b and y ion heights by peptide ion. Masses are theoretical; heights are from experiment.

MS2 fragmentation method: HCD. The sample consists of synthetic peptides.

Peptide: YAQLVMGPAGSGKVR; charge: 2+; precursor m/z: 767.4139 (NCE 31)
ion at 959.5091, 100 <y10>
ion at 828.4686, 78 <y9>
ion at 363.1663, 55 <b3>
ion at 1058.5775, 45 <y11>
ion at 771.4471, 38 <y8>
ion at 476.2504, 28 <b4>
ion at 1171.6616, 17 <y12>
ion at 575.3188, 14 <b5>
ion at 235.1077, 10 <b2>
ion at 175.1190, 6 <y1>
ion at 650.3637, 6 <y13^2>
ion at 586.3344, 5 <y12^2>
ion at 603.3573, 5 <y6>
ion at 706.3593, 5 <b6>
ion at 480.2582, 4 <y10^2>
ion at 685.8823, 4 <y14^2>
ion at 414.7379, 3 <y9^2>
ion at 546.3358, 3 <y5>
ion at 763.3807, 3 <b7>
ion at 386.2272, 2 <y8^2>
ion at 529.7924, 2 <y11^2>
ion at 459.3038, 1 <y4>
ion at 1299.7202, 1 <y13>

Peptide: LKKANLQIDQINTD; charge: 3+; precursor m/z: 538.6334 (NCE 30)
ion at 576.8404, 100 <b10^2>
ion at 235.0925, 93 <y2>
ion at 690.4039, 48 <b12^2>
ion at 134.0448, 43 <y1>
ion at 633.3824, 43 <b11^2>
ion at 512.8111, 34 <b9^2>
ion at 750.9045, 27 <y13^2>
ion at 398.7556, 20 <b7^2>
ion at 796.5040, 18 <b7>
ion at 668.4454, 16 <b6>
ion at 1024.6150, 16 <b9>
ion at 242.1863, 14 <b2>
ion at 555.3613, 14 <b5>
ion at 1152.6736, 14 <b10>
ion at 349.1354, 9 <y3>
ion at 455.2976, 9 <b8^2>
ion at 909.5880, 7 <b8>
ion at 334.7263, 5 <b6^2>
ion at 740.9277, 5 <b13^2>

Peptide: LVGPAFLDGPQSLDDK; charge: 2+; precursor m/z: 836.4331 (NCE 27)
ion at 730.3568, 100 <y14^2>
ion at 974.4425, 53 <y9>
ion at 701.8461, 50 <y13^2>
ion at 859.4156, 50 <y8>
ion at 1087.5266, 45 <y10>
ion at 1234.5950, 27 <y11>
ion at 1459.7063, 23 <y14>
ion at 585.3395, 14 <b6>
ion at 213.1598, 13 <b2>
ion at 262.1397, 12 <y2>
ion at 377.1667, 12 <y3>
ion at 802.3941, 12 <y7>
ion at 779.8910, 11 <y15^2>
ion at 577.2828, 10 <y5>
ion at 1305.6321, 9 <y12>
ion at 698.4236, 7 <b7>
ion at 1402.6849, 7 <y13>
ion at 270.1812, 6 <b3>
ion at 438.2711, 6 <b5>
ion at 813.4505, 6 <b8>
ion at 147.1128, 5 <y1>
ion at 490.2508, 5 <y4>
ion at 544.2669, 5 <y10^2>
ion at 617.8011, 3 <y11^2>
ion at 1410.7263, 2 <b14>
ion at 870.4720, 1 <b9>
ion at 1095.5834, 1 <b11>